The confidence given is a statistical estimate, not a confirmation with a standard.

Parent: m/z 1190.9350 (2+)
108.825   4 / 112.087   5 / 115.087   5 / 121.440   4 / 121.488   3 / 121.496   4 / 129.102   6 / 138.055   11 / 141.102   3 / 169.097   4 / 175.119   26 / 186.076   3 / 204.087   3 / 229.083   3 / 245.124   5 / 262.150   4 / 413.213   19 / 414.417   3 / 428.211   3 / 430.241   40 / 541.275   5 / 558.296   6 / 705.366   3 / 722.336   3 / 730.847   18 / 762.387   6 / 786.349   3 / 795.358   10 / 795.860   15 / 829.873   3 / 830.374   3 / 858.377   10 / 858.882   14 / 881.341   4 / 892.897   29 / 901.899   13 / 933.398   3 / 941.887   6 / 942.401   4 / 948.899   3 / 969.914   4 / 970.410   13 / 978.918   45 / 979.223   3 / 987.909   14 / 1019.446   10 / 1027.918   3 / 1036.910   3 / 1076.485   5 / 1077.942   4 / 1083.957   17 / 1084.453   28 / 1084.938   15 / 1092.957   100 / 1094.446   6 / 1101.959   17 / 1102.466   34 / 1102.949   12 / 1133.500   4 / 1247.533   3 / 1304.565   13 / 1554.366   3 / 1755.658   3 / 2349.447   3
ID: (ac)-ADGDS(ph)GS(ph)ERGGGGGPC(cam)GFQPASR
Confidence: almost certain
PTMs: acetylation on the N-terminus, phosphorylation on S5, phosphorylation on S7 and carbamidomethylation on C16
Monoisotopic mass: 2379.8577 Da
Mass error: -0.9 ppm
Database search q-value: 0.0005
From protein: Transcriptional regulator protein Pur-beta (PURB, Q96QR8)
Protein positions: 2-24
Order not fixed by the main ion series: A1-D2, G3-S7, G14-C16, P20-A21
Fragment ions:
430.241	y4
175.119	y1
413.213	y4-NH3
730.847	y15²⁺
795.860	y16²⁺ isotope
858.882	y18-H3PO4²⁺ isotope
1304.565	y14
795.358	y16²⁺
858.377	y18-H3PO4²⁺
762.387	y7
558.296	y5
941.887	y19-H3PO4²⁺
112.087	Imm-R-NH3
1076.485	y10
245.124	y2-NH3
541.275	y5-NH3
262.150	y2
1133.500	y11
830.374	y17-H3PO4²⁺ isotope
705.366	y6
786.349	y16-H2O²⁺
1027.918	y21-H3PO4²⁺
829.873	y17-H3PO4²⁺
722.336	y15-NH3²⁺
229.083	b2

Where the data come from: Species of origin: Homo sapiens. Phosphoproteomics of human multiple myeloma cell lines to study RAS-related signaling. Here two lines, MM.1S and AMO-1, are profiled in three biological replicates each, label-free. The sample: health: multiple myeloma; strain: MM.1S; extract: phosphopeptide enrichment (Fe3+-IMAC). The proteins underwent trypsin digestion. The fragmentation method was HCD, and the measurements were made on Q Exactive Plus.